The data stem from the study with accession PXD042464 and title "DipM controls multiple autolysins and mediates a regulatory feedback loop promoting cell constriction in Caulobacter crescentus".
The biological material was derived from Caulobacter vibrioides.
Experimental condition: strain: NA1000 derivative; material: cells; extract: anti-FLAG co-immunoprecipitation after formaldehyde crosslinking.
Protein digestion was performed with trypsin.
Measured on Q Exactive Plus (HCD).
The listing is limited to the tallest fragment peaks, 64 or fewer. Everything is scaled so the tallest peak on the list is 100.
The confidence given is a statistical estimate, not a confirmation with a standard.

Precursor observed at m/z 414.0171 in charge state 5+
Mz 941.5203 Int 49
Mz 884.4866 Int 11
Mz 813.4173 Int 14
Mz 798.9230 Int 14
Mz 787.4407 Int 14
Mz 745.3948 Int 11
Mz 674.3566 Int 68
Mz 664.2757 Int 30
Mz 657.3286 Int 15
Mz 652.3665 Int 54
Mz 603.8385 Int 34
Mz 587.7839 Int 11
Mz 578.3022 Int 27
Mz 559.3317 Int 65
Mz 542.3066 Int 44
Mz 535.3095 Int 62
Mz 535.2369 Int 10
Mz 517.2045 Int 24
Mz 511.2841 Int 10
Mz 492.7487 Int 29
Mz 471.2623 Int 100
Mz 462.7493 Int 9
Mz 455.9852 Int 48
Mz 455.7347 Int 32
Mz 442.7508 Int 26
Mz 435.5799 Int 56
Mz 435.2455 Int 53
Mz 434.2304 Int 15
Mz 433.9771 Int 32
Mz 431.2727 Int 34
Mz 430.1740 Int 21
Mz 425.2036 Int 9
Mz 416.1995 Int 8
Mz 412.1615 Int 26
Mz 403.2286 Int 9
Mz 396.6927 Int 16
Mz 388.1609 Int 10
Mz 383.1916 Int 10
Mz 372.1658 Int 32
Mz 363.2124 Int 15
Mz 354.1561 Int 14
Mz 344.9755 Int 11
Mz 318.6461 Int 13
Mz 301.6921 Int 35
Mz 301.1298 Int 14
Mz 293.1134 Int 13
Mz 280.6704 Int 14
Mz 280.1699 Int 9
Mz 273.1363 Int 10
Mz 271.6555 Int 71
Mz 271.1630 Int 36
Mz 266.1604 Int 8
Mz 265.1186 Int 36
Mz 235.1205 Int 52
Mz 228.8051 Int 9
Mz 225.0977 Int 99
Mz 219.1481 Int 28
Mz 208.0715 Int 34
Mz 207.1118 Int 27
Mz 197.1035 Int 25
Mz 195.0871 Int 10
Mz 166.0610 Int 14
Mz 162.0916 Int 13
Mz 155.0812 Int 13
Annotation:
  431.2727 y3
  559.3317 y4
  280.1699 y4^2+
  674.3566 y5
  787.4407 y6
  884.4866 y7
  442.7508 y7^2+
  941.5203 y8
  471.2623 y8^2+
  535.3095 y9^2+
  603.8385 y10^2+
  652.3665 y11^2+
  435.2455 y11^3+
  578.3022 y14^3+
  542.3066 y4-17
  271.6555 y4-17^2+
  657.3286 y5-17
  462.7493 y8-17^2+
  219.1481 a2
  155.0812 int(GP)
  197.1035 int(SH-28)
  225.0977 int(SH)
  235.1205 int(PH)
  265.1186 int(YE-28)
  266.1604 int(HK)
  273.1363 int(HY-28)
  293.1134 int(YE)
  301.1298 int(HY)
  354.1561 int(FSH-18)
  363.2124 int(PHK)
  372.1658 int(FSH)
  383.1916 int(GPID)
  388.1609 int(SHY)
  412.1615 int(HYE-18)
  430.1740 int(HYE)
  517.2045 int(SHYE)
  435.5799 y11^3+ isotope
Peptide candidates:
* VFSHYEPHKGPIDQQRK, confident, 99%
Mods: none | Bonds covered: 10 of 16 | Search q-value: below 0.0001 | Taxon: Caulobacter vibrioides | Order not fixed by the main ion series: V1-S3, H4-E6, Q15-K17